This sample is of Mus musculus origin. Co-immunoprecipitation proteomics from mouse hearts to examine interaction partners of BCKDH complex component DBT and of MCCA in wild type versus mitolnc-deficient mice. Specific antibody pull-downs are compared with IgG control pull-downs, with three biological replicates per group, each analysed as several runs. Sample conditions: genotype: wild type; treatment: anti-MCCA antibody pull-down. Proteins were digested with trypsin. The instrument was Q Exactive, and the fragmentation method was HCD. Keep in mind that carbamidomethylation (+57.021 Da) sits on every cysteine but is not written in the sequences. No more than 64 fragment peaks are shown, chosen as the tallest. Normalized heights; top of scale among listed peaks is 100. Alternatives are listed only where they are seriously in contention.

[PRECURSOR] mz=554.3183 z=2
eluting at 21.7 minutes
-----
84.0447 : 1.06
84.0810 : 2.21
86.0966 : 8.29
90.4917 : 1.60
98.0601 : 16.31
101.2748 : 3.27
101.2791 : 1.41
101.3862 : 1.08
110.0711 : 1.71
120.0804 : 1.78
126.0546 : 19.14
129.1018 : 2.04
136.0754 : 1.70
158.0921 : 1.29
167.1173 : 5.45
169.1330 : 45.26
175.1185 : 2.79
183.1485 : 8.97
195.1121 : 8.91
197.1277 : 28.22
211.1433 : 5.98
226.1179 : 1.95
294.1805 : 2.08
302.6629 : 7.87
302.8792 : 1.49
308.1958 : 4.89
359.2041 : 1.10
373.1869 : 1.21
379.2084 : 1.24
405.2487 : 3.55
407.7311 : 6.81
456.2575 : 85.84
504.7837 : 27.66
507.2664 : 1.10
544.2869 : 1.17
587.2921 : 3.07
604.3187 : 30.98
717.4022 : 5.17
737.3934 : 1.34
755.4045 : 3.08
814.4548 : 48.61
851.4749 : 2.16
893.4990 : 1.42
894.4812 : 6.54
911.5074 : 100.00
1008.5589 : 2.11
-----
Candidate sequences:
1. VPPPLPQFGR (confidence 99%)
Molecular formula: C53H82N14O12
Theoretical neutral mass: 1106.6237 Da
Mass error: -1.5 ppm
Bond coverage: 8 of 9
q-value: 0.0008
Protein's organism: Mus musculus
Measured neutral mass: 1106.622 Da
Order taken from the database: F8-G9
Assignments: 84.0447 imm. Q-NH3 | 86.0966 imm. L/I | 120.0804 imm. F | 158.0921 y1-NH3 | 167.1173 int(PP-CO) | 169.1330 a2 | 175.1185 y1 | 183.1485 int(PL-CO) | 195.1121 int(PP) | 197.1277 b2 | 211.1433 int(PL) | 226.1179 int(PQ) | 294.1805 b3 | 302.6629 y5(2+) | 308.1958 int(PPL) | 359.2041 y6(2+) | 373.1869 int(PQF) | 379.2084 y3 | 405.2487 int(PPPL) | 407.7311 y7(2+) | 456.2575 y8(2+) | 504.7837 y9(2+) | 507.2664 y4 | 587.2921 y5-NH3 | 604.3187 y5 | 717.4022 y6 | 814.4548 y7 | 894.4812 y8-NH3 | 911.5074 y8 | 1008.5589 y9